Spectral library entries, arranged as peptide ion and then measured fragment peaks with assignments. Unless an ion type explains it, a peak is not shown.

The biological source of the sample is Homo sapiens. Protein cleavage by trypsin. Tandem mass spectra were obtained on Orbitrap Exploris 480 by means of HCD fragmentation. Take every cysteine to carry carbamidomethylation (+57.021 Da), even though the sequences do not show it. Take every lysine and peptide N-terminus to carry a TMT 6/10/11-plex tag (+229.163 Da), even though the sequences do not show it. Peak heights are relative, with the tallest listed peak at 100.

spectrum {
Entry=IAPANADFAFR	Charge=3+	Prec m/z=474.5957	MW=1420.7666
120.081  39.9 Imm-F
158.092  9.4 y1-NH3
175.119  20.2 y1
186.087  3.1 internal-AN
191.118  6.3 internal-FA-CO
219.113  4.0 internal-FA
230.170  18.8 whole tag
235.107  4.5 internal-DF-CO
263.102  3.7 internal-DF
305.161  10.2 y2-NH3
315.259  8.8 a1
322.186  9.0 y2
334.139  5.1 internal-ADF
343.254  24.7 b1
376.197  3.7 y3-NH3
386.298  4.9 a2
393.224  18.4 y3
414.291  100.0 b2
483.349  6.6 a3
511.344  4.5 b3
540.293  38.0 y4
554.386  7.3 a4
582.381  34.3 b4
655.318  20.0 y5
668.429  3.6 a5
696.421  13.0 b5
726.357  9.2 y6
840.400  5.2 y7
865.462  5.2 b7-NH3
}
Certainty: 99%

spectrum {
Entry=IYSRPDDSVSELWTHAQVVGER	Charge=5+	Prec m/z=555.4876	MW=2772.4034
110.071  33.6 Imm-H
159.092  17.8 Imm-W
175.119  18.3 y1
189.088  10.0 internal-SE-CO
217.082  13.3 internal-SE
230.171  20.8 whole tag
239.113  13.1 internal-TH
343.255  9.0 b1
361.183  29.1 y3
448.240  18.9 y8++
460.253  21.1 y4
481.267  26.9 b6++
498.764  9.3 y9++
538.781  100.0 b7++
559.320  11.9 y5
573.293  23.0 b8-H2O++
582.297  68.5 b8++
631.831  11.7 b9++
632.327  13.6 b9++ isotope
666.346  22.6 b10-H2O++
675.349  15.7 b10++
687.373  21.4 y6
732.425  9.0 b4-NH3
739.864  20.6 b11++
758.413  50.0 y7
895.478  27.7 y8
996.523  16.7 y9
}
Certainty: 99%